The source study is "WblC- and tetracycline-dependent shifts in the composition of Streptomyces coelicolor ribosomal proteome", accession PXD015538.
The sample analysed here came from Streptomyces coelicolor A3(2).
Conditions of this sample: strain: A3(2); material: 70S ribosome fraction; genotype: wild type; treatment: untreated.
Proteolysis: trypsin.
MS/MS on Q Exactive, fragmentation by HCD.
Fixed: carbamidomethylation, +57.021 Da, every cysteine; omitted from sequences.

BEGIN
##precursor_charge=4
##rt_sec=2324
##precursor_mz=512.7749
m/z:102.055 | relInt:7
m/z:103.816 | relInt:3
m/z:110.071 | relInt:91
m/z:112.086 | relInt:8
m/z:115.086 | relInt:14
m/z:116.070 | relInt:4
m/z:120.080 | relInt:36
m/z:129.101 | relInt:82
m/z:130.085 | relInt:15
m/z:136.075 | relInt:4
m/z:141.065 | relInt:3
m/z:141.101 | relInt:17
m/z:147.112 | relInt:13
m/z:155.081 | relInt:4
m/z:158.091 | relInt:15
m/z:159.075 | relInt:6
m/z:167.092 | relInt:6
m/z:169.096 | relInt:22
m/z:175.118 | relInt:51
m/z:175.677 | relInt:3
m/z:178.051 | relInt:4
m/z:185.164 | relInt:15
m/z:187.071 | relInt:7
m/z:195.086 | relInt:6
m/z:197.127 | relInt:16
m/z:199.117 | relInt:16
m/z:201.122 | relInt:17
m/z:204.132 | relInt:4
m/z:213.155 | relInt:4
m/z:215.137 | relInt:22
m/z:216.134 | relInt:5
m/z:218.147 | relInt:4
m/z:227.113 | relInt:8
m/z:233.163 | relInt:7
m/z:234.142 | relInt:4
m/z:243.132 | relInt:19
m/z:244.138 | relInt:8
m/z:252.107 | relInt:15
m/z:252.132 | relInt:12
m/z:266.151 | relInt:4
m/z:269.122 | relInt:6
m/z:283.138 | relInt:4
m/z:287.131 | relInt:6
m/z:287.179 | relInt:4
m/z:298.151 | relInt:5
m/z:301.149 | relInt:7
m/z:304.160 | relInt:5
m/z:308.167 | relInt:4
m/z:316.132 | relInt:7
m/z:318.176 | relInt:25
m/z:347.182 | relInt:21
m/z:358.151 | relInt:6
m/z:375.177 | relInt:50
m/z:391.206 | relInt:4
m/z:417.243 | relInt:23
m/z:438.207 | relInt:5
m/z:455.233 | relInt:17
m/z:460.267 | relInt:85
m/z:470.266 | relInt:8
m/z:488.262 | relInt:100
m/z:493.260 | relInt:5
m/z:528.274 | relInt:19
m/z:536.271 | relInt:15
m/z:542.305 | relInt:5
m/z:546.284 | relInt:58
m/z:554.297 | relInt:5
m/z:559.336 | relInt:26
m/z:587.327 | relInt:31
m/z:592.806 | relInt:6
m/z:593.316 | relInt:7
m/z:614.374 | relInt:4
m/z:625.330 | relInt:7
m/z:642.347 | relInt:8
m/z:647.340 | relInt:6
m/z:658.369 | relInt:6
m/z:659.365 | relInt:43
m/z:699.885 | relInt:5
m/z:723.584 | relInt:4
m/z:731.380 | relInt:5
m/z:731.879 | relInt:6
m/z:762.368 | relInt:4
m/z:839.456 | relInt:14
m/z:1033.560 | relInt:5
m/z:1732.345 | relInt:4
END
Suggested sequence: RSMIVPAM[Oxidation]LGHTIAVHNGK
Conf.: 99%
PTMs: oxidation on M8 | Mass error: -5.6 ppm | Organism: Streptomyces coelicolor | Precursor neutral mass: 2047.070 Da
Fragment assignments:
| m/z | ion |
|---|---|
| 110.071 | immonium H |
| 112.086 | immonium R-17 |
| 129.101 | y1-18 |
| 130.085 | y1-17 |
| 147.112 | y1 |
| 204.132 | y2 |
| 227.113 | b2-17 |
| 244.138 | b2 |
| 301.149 | y3-17 |
| 308.167 | int LGH |
| 316.132 | int PAM[Oxidation] |
| 318.176 | y3 |
| 347.182 | a3 |
| 358.151 | b3-17 |
| 375.177 | b3 |
| 438.207 | y4-17 |
| 455.233 | y4 |
| 460.267 | a4 |
| 488.262 | b4 |
| 528.274 | b10-17^2 |
| 554.297 | y5 |
| 559.336 | a5 |
| 587.327 | b5 |
| 625.330 | y6 |
| 647.340 | y12^2 |
| 731.380 | y14^2 |
| 731.879 | y14^2+i |
| 839.456 | y8 |
| 1033.560 | y10 |